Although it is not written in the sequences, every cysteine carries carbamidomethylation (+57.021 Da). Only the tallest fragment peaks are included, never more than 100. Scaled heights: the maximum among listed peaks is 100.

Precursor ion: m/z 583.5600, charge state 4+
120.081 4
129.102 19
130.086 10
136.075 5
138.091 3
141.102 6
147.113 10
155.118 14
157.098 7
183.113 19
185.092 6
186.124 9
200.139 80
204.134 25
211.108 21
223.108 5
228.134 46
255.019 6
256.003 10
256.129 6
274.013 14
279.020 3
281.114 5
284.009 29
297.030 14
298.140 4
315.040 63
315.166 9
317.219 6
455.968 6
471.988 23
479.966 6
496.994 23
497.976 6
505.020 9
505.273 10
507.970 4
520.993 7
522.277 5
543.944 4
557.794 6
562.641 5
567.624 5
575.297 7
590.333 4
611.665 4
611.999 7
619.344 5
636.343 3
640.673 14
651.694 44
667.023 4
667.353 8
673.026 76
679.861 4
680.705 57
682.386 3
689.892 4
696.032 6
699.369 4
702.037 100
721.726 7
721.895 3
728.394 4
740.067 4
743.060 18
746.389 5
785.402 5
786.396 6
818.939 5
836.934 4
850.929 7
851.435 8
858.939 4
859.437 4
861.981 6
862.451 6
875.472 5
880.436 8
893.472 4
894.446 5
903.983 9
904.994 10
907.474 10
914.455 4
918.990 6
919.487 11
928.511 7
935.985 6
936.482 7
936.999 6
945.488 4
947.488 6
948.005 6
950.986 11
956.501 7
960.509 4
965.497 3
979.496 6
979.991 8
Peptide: NLSPSFSRPASTIARPNM(ox)ALGK (prob. 0.99)
Elemental formula: C100H167N31O31S
Error: -2.4 ppm
Share of listed intensity explained: 44%
Bonds covered: 11 of 21
Measured neutral mass: 2330.211 Da
What each peak is: y1 at 147.113, y2 at 204.134, y3 at 317.219, y7 at 746.389, y14++ at 721.895, y16+++ at 562.641, y17+++ at 611.665, y18++ at 960.509, y18+++ at 640.673, y19+++ at 673.026, y19++++ at 505.020, y20+++ at 702.037, b2 at 228.134, b3 at 315.166, b13++ at 679.861, y1-H2O at 129.102, y1-NH3 at 130.086, y2-H2O at 186.124, y7-CH4SO at 682.386, y9-NH3 at 956.501, y14-CH4SO++ at 689.892, y18-CH4SO++ at 928.511, b2-NH3 at 211.108, b3-NH3 at 298.140, a2 at 200.139, internal PAS at 256.129, internal PSFSR at 575.297, F immonium at 120.081, y19++++ 13C at 505.273, y17+++ 13C at 611.999

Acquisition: The biological material was derived from Homo sapiens. Proteins were digested with trypsin. Precursors were fragmented using HCD.